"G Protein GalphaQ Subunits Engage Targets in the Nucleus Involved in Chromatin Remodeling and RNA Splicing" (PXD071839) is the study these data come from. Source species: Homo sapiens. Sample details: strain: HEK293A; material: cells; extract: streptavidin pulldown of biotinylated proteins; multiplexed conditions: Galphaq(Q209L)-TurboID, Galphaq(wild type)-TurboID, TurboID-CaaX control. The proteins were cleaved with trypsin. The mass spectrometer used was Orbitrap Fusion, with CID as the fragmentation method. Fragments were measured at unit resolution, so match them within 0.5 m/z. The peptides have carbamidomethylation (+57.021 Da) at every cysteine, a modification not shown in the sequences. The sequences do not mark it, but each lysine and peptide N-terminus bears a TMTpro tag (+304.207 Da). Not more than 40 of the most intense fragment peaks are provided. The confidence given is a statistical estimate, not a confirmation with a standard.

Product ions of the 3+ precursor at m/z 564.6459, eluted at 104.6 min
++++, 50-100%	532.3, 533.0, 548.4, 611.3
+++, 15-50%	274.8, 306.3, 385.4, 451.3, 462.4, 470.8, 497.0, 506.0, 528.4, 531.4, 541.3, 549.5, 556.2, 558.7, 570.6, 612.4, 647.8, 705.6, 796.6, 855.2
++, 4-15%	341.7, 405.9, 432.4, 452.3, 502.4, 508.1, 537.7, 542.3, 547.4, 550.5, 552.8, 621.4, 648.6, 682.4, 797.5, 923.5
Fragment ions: y2++ 306.3, y3++ 341.7, y4++ 385.4, b4++ 405.9, y1+ 451.3, y1+ 13C 452.3, b5++ 462.4, b6-H2O++ 497.0, b6++ 506.0, b7-H2O++ 532.3, b7++ 541.3, p-H2O+++ 558.7, y2+ 611.3, y2+ 13C 612.4, b8++ 621.4, y3+ 682.4, b5+ 923.5
Assignment: TQEFLSACK
Probability: 99%
Also possible: none in contention
Mods: only the fixed ones; Elemental formula: C62[13C]14H124N14[15N]4O22S; Error: -3.0 ppm; Share of listed intensity explained: 47%; From protein: Syntaxin-5 (STX5, Q13190); Residues: 61-69; Protein's organism: Homo sapiens; Residues the ladder does not order: T1-F4